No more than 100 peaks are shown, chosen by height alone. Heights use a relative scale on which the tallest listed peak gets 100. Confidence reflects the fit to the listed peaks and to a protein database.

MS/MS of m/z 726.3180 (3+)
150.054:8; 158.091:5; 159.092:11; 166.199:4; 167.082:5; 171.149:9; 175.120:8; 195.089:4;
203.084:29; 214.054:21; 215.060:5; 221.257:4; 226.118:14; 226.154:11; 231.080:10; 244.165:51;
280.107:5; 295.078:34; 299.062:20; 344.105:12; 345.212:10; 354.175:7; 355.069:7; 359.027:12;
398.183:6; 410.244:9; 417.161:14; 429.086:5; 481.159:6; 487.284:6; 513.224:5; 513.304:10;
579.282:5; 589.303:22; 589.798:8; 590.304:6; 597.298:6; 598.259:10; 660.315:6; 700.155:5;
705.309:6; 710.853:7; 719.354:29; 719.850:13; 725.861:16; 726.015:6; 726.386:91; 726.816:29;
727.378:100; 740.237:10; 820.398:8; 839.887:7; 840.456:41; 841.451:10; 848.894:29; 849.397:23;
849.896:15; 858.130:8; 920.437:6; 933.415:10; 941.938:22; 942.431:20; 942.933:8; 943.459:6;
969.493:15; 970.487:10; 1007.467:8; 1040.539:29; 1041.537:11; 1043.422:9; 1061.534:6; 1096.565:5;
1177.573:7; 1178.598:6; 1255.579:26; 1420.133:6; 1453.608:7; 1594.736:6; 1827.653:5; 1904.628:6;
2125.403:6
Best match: M(+15.99)M(+15.99)WGSDPYHAEPQQAATPK
Probability: 0.99
Mods: oxidation on M1 and oxidation on M2; Formula: C94H137N25O31S2; Theoretical neutral mass: 2175.9354 Da; Precursor mass error: -1.5 ppm; Backbone bonds with an ion: 11 of 18; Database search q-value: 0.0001; Protein: Protein PRRC2C (Prrc2c, Q3TLH4); Protein's organism: Mus musculus
Fragment annotation:
- y2 +PK, 244.165
- y3 +T, 345.212
- y5 +AA, 487.284
- y8 +PQQ, 840.456
- y9 +E, 969.493
- y10 +A, 1040.539
- y11 +H, 1177.573
- y11++, 589.303
- y13++ +PY, 719.354
- y15++ +SD, 820.398
- y16++ +G, 848.894
- y17++ +W, 941.938
- b2 +M(+15.99)M(+15.99), 295.078
- b3 +W, 481.159
- b6 +GSD, 740.237
- y2-H2O, 226.154
- y13-NH3++, 710.853
- y16-H2O++, 839.887
- y17-NH3++, 933.415
- b2-CH4SO, 231.080
- b3-CH4SO, 417.161
- internal PQ, 226.118
- internal PQQ, 354.175
- internal PYH, 398.183
- internal PQQAAT, 597.298
- internal PYHAE, 598.259
- immonium W, 159.092
- y13++ 13C, 719.850
- y16++ 13C, 849.397
- y16++ 13C2, 849.896
- y17++ 13C, 942.431
- y17++ 13C2, 942.933
- y10 13C, 1041.537

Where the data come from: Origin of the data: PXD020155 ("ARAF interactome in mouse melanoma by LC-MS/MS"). The sample was prepared from Mus musculus. The digest was prepared with trypsin. MS2 spectra: HCD, acquired on Q Exactive HF-X.